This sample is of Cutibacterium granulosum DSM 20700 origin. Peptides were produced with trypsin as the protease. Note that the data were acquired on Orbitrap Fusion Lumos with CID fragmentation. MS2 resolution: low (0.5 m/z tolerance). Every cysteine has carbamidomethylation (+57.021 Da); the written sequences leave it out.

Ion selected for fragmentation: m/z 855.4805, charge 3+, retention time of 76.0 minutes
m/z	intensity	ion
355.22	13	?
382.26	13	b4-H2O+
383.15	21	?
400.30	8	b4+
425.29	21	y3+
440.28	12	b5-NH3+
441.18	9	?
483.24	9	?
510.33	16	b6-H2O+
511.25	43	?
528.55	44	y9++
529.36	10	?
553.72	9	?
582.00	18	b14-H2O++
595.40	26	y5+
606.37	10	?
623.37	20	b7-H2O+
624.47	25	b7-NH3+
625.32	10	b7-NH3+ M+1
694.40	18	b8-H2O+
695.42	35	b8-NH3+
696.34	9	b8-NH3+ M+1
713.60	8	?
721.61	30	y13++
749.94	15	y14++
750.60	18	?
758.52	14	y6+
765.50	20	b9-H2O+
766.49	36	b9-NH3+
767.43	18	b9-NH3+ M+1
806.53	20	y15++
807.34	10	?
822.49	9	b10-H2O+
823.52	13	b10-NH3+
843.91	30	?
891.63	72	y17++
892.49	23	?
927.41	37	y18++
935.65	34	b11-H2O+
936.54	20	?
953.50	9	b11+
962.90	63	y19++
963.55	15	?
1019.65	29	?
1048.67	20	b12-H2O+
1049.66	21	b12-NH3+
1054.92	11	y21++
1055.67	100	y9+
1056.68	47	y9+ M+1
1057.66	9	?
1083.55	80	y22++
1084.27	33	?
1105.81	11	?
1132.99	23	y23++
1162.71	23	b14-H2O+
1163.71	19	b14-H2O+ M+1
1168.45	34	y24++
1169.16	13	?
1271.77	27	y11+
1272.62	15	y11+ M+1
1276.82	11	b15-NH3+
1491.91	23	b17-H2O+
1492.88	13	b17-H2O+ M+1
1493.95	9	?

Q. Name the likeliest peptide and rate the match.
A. QTAVGALAAGLLGGISEPSLYGIHLR (confident)